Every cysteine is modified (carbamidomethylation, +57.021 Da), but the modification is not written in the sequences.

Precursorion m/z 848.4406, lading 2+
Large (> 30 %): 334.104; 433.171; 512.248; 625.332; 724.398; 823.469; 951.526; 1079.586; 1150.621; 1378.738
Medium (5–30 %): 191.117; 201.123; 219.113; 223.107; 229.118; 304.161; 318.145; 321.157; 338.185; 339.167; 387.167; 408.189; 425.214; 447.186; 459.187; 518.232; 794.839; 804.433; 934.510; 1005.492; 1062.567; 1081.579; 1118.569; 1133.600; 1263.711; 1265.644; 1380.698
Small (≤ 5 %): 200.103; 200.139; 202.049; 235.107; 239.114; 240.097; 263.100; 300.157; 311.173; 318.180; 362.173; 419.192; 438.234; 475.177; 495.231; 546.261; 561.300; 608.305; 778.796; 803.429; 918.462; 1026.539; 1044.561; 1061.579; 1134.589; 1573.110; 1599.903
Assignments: 200.103 is int AQ, 201.123 is int LS, 229.118 is int DL, 300.157 is int DLA, 318.145 is b2, 321.157 is y2-17, 334.104 is int W(diox)D, 338.185 is y2, 408.189 is y3-17, 425.214 is y3, 433.171 is b3, 447.186 is int W(diox)DL, 512.248 is y4, 546.261 is b4, 608.305 is y5-17, 625.332 is y5, 724.398 is y6, 823.469 is y7, 934.510 is y8-17, 951.526 is y8, 1061.579 is y9-18, 1062.567 is y9-17, 1079.586 is y9, 1133.600 is y10-17, 1150.621 is y10, 1263.711 is y11, 1378.738 is y12
Matches:
1. VW(diox)DLAQQVVLSSYR, 90%
Chemical formula: C76H118N20O24; Share of listed intensity explained: 78%; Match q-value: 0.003; Measured neutral mass: 1694.867 Da; Order taken from the database: V1-W2, Y13-R14

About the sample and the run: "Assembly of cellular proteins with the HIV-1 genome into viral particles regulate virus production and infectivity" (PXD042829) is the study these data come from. The biological source of the sample is Homo sapiens. Sample conditions: strain: SupT1; material: Flag immunoprecipitate from cell lysate. Cleavage enzyme: trypsin. What were the spectra measured on? Q Exactive. Processing: isotope clusters collapsed and converted to charge 1; other peaks left as measured.